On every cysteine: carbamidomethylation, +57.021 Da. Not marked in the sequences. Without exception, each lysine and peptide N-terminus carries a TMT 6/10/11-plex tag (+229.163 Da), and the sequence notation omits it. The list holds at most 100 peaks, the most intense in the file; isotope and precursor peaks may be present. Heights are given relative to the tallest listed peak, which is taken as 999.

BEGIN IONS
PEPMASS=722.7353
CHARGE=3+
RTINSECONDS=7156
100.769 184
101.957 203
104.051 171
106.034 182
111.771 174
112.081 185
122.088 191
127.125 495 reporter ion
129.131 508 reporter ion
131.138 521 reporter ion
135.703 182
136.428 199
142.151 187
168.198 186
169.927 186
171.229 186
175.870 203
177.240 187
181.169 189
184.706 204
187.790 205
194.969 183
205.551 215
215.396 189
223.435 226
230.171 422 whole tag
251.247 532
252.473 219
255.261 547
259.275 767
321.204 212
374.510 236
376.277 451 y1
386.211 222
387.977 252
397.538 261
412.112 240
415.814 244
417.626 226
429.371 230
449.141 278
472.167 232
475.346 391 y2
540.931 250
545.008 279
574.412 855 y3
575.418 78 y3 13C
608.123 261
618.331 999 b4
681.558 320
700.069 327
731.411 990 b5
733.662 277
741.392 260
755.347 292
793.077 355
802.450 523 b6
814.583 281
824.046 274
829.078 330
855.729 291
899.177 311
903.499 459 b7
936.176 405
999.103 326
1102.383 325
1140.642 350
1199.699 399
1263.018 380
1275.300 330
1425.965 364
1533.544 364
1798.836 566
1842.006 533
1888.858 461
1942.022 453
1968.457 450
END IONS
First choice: STAELATETGSTDVVVK
Estimated probability: 0.90
Theoretical neutral mass: 2165.1833 Da
Mass error: +0.4 ppm
Explained intensity: 26%
Backbone bonds with an ion: 7 of 16
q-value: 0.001
Neutral mass: 2165.184 Da
Stretches of unproven order: S1-E4, E8-V14

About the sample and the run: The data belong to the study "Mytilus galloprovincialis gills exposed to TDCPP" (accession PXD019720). The sample was obtained from Mytilus galloprovincialis. Recorded for this sample: run type: fraction series; material: gills; mixed conditions: control, solvent control (acetone) and TDCPP 10 µg/L at 7 and 28 days; extract: high pH reversed-phase peptide fraction; fraction: fraction 3. Protease for the digest: trypsin. Mass spectrometer used: LTQ Orbitrap Elite.